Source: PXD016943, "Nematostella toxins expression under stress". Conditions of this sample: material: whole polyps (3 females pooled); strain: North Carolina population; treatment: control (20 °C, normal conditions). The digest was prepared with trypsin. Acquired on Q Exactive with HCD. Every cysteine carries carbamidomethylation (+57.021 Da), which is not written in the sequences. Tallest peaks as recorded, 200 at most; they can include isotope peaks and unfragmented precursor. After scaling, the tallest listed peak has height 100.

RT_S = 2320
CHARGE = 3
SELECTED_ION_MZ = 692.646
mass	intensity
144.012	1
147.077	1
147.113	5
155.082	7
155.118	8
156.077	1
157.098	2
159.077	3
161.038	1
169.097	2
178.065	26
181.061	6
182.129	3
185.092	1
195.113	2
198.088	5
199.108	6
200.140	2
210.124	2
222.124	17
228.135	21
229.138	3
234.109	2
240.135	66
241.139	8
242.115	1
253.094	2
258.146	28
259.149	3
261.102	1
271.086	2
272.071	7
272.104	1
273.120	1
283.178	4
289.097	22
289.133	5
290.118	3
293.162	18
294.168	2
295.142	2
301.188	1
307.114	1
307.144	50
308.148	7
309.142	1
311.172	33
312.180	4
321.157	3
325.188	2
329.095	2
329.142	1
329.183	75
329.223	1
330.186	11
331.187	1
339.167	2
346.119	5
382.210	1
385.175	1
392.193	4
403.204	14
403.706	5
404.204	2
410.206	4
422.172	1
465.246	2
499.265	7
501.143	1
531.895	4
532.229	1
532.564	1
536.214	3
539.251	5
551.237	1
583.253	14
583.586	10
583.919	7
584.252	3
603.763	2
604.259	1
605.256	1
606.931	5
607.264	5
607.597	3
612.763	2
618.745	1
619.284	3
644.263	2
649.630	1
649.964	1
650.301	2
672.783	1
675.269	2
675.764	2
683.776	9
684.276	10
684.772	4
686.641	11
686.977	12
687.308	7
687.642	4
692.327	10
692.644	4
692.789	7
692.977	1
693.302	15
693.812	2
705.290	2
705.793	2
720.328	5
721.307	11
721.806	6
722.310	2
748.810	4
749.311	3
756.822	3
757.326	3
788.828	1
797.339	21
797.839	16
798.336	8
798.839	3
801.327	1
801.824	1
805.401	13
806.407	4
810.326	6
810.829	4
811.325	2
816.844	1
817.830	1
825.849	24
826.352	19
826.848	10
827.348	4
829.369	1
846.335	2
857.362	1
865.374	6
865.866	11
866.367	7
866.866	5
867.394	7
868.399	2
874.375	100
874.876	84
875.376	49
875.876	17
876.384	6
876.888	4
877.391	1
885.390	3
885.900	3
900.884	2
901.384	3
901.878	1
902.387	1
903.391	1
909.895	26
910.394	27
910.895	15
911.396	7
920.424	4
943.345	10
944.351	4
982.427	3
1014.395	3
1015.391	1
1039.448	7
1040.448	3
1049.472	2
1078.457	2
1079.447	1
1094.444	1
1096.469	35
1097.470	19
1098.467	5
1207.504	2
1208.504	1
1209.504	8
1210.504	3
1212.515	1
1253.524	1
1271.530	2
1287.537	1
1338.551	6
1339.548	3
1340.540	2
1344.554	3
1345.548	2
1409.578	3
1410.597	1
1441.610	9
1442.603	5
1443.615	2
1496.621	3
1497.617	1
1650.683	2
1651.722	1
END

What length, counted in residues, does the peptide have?
Residue count: 18.

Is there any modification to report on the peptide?
Modifications to report: none.

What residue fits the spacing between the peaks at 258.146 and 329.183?
The residue mass of alanine (A) is 71.037, which matches the gap of 71.037.

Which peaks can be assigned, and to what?
y1 +K at 147.113, y2 +C at 307.144, y3 +D at 422.172, y4 +N at 536.214, y6 +LR at 805.401, y6²⁺ at 403.204, y7 +D at 920.424, y8 +E at 1049.472, y9 +C at 1209.504, y9²⁺ at 605.256, y10 +E at 1338.551, y11 +A at 1409.578, y11²⁺ at 705.290, y12 +S at 1496.621, y12²⁺ at 748.810, y13²⁺ +P at 797.339, y14 +G at 1650.683, y14²⁺ at 825.849, y15²⁺ +P at 874.375, y15³⁺ at 583.253, y16²⁺ +A at 909.895, y16³⁺ at 606.931, y17³⁺ +K at 649.630, b2 +EK at 258.146, b3 +A at 329.183, b12 at 1271.530, b16²⁺ at 885.390, y2-H2O at 289.133, y2-NH3 at 290.118, y13-NH3²⁺ at 788.828, y14-H2O²⁺ at 816.844, y15-H2O²⁺ at 865.374, y15-NH3²⁺ at 865.866, y16-H2O²⁺ at 900.884, y16-NH3²⁺ at 901.384, b2-H2O at 240.135, b3-H2O at 311.172, b5-H2O at 465.246, b12-H2O at 1253.524, a3 at 301.188, prec-H2O³⁺ at 686.641, prec³⁺ at 692.644, internal PG at 155.082, internal PS-CO at 157.098, internal SA at 159.077, internal AP at 169.097, internal PS at 185.092, internal KA at 200.140, internal GPS at 242.115, internal PGPS at 339.167, internal PSAE at 385.175, internal PGPSA at 410.206, internal DLRN at 499.265, internal PGPSAE at 539.251, b2-H2O isotope at 241.139, b2 isotope at 259.149, y2 isotope at 308.148, b3 isotope at 330.186, b3 2nd isotope at 331.187, y6²⁺ isotope at 403.706, y6²⁺ 2nd isotope at 404.204, y15³⁺ isotope at 583.586, y15³⁺ 2nd isotope at 583.919, y15³⁺ 3rd isotope at 584.252, y16³⁺ isotope at 607.264, y16³⁺ 2nd isotope at 607.597, y17³⁺ isotope at 649.964, y17³⁺ 2nd isotope at 650.301, prec-H2O³⁺ isotope at 686.977, prec-H2O³⁺ 2nd isotope at 687.308, prec-H2O³⁺ 3rd isotope at 687.642, prec³⁺ isotope at 692.977, y11²⁺ isotope at 705.793, y12²⁺ isotope at 749.311, y13²⁺ isotope at 797.839, y13²⁺ 2nd isotope at 798.336, y13²⁺ 3rd isotope at 798.839, y6 isotope at 806.407, y14²⁺ isotope at 826.352, y14²⁺ 2nd isotope at 826.848, y14²⁺ 3rd isotope at 827.348, y15-NH3²⁺ isotope at 866.367, y15-NH3²⁺ 2nd isotope at 866.866, y15²⁺ isotope at 874.876, y15²⁺ 2nd isotope at 875.376, y15²⁺ 3rd isotope at 875.876, y16-NH3²⁺ isotope at 901.878, y16-NH3²⁺ 2nd isotope at 902.387, y16²⁺ isotope at 910.394, y16²⁺ 2nd isotope at 910.895, y16²⁺ 3rd isotope at 911.396, y9 isotope at 1210.504, y10 isotope at 1339.548, y10 2nd isotope at 1340.540, y12 isotope at 1497.617

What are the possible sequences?
EKAPGPSAECEDLRNDCK (high)